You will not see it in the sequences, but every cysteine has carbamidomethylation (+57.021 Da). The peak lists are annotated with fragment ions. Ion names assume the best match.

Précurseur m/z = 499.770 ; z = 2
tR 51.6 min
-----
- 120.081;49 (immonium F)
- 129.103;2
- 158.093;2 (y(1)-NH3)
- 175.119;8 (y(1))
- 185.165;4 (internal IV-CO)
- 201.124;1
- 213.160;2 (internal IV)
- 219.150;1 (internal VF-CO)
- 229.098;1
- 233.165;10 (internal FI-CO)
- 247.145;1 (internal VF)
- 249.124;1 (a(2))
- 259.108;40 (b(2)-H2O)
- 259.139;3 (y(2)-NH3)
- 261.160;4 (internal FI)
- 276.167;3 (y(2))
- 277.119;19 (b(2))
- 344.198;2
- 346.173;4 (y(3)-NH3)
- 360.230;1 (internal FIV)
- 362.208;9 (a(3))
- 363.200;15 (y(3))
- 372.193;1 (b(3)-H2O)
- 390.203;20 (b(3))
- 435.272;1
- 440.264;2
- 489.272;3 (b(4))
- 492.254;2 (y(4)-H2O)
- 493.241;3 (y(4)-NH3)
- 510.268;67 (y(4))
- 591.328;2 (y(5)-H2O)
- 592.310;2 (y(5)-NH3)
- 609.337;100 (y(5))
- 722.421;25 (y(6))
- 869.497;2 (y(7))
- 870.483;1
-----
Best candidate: (ac)-SFIVFSTR (prob. 99%)
PTMs: acetylation on the N-terminus; Chemical formula: C47H71N11O13; Monoisotopic mass: 997.5233 Da; Share of listed intensity explained: 97%; Protein match: Anthrax toxin receptor 1 (ANTXR1, Q9H6X2); Residues: 81-88; Neutral mass: 997.525 Da

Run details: Taxon: Homo sapiens. The fragments were produced by HCD.